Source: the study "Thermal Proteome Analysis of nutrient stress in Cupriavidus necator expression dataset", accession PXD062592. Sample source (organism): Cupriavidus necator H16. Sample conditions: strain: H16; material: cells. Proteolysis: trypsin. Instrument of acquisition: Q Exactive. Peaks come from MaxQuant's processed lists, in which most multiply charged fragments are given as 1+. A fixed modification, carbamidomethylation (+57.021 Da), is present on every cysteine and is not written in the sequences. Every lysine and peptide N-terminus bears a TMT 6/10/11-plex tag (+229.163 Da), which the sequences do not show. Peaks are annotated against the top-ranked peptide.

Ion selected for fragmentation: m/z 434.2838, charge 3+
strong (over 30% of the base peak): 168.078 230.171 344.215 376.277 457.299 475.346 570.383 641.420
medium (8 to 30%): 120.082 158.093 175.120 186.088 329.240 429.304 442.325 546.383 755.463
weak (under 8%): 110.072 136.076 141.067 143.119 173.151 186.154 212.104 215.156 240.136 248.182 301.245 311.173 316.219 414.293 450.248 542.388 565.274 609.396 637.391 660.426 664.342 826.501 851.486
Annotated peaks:
| m/z | ion |
|---|---|
| 376.277 | y1+ +K |
| 475.346 | y2+ +V |
| 546.383 | y3+ +A |
| 660.426 | y4+ +N |
| 344.215 | b1+ +N |
| 457.299 | b2+ +I |
| 570.383 | b3+ +L |
| 641.420 | b4+ +A |
| 755.463 | b5+ +N |
| 826.501 | b6+ +A |
| 316.219 | a1+ |
| 429.304 | a2+ |
| 542.388 | a3+ |
| 158.093 | internal AN-CO |
| 186.088 | internal AN |
| 230.171 | intact tag |
Ranked matches:
  NILANAVK (moderate, 70%)
  NLLANAVK (very weak, 30%)
The sequence fits with Ile and with Leu.
Observed mass: 1299.830 Da